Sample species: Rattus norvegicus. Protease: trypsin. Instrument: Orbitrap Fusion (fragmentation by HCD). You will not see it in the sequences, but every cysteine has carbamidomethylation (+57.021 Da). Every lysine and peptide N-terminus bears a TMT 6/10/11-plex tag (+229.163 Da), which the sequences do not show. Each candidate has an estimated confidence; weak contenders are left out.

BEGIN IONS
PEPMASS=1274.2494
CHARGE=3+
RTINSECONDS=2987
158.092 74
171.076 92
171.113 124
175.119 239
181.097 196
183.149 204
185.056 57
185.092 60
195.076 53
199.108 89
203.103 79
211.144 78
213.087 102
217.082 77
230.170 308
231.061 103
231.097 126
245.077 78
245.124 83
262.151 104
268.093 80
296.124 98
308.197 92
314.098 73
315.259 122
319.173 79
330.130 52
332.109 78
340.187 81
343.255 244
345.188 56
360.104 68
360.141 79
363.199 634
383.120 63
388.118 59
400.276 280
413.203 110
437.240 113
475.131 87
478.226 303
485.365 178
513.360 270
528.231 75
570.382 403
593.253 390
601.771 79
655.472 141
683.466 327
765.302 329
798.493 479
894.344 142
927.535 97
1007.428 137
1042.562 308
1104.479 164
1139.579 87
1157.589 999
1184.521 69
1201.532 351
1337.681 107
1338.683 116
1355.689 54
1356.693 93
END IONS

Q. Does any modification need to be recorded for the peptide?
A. Yes, the peptide bears oxidation on M23.

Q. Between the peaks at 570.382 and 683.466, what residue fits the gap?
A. The spacing comes out at 113.084. That corresponds to leucine or isoleucine (L/I), residue mass 113.084.

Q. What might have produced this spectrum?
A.
- LGLGIDEDDPTVDDTSAAVTEEM[+15.9949]PPLEGDDDTSR (almost certain, 99%)

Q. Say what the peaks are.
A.
m/z 158.09: y1-NH3
m/z 171.11: internal GL
m/z 175.12: y1
m/z 181.10: internal PT-H2O
m/z 183.15: internal PL-CO
m/z 185.09: internal DP-CO
m/z 199.11: internal PT
m/z 203.10: internal TE-CO
m/z 211.14: internal PL
m/z 213.09: internal DP
m/z 217.08: internal DT
m/z 230.17: tag ion
m/z 231.06: internal DD
m/z 231.10: internal TE
m/z 245.08: internal DE
m/z 245.12: y2-NH3
m/z 262.15: y2
m/z 308.20: internal PPL
m/z 314.10: internal DDT-H2O
m/z 315.26: a1
m/z 330.13: internal VDD
m/z 332.11: internal DDT
m/z 340.19: internal PLE
m/z 343.26: b1
m/z 345.19: y3-H2O
m/z 360.10: internal DED
m/z 360.14: internal TEE
m/z 363.20: y3
m/z 400.28: b2
m/z 413.20: internal DPTV
m/z 437.24: internal PPLE
m/z 475.13: internal DEDD
m/z 478.23: y4
m/z 485.37: a3
m/z 513.36: b3
m/z 528.23: internal PTVDD
m/z 570.38: b4
m/z 593.25: y5
m/z 655.47: a5
m/z 683.47: b5
m/z 765.30: y7
m/z 798.49: b6
m/z 894.34: y8
m/z 927.54: b7
m/z 1007.43: y9
m/z 1042.56: b8
m/z 1104.48: y10
m/z 1139.58: b9-H2O
m/z 1157.59: b9
m/z 1201.53: y11
m/z 1337.68: b11-H2O
m/z 1338.68: b11-H2O M+1
m/z 1355.69: b11

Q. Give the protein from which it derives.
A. Heat shock protein HSP 90-alpha (Hsp90aa1, P82995), residues 695 to 728; the same sequence is also encoded elsewhere (other genes: 1).